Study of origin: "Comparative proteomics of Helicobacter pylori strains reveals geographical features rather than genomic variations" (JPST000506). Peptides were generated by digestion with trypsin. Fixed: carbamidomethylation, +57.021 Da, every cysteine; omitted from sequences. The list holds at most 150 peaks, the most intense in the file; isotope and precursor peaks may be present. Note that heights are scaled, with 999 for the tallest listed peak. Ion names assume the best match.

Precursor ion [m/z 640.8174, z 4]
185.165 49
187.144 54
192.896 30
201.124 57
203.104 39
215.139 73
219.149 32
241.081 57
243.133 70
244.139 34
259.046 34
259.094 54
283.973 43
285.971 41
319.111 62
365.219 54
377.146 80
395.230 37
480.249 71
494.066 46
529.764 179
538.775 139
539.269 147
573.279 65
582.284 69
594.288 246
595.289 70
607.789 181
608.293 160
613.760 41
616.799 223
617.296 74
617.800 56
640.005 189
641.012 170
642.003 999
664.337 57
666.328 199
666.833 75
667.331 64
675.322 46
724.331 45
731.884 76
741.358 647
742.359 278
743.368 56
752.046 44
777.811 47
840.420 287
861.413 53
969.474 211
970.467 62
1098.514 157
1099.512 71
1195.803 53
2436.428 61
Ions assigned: {"365.219": "y3+", "480.249": "y4+", "594.288": "y5+", "741.358": "y6+", "840.420": "y7+", "969.474": "y8+", "1098.514": "y9+", "538.775": "b10++", "582.284": "b11++", "675.322": "b13++", "731.884": "b14++", "201.124": "y2-NH3+", "724.331": "y6-NH3+", "529.764": "b10-H2O++", "573.279": "b11-H2O++", "616.799": "b12-H2O++", "666.328": "b13-H2O++", "215.139": "internal IE-CO", "241.081": "internal EE-H2O", "243.133": "internal IE", "259.094": "internal EE", "377.146": "internal FND", "595.289": "y5+ 13C", "617.296": "b12-H2O++ 13C", "617.800": "b12-H2O++ 13C2", "666.833": "b13-H2O++ 13C", "667.331": "b13-H2O++ 13C2", "742.359": "y6+ 13C", "743.368": "y6+ 13C2", "1099.512": "y9+ 13C"}
Proposed peptide: AQLHHAIMSSSSVIEEVFNDFAK
Probability: 0.50
Competing matches: AQLHHAIM(+15.99)SASSVIEEVFNDFAK (0.35)
Another sequence also explains some of the peaks.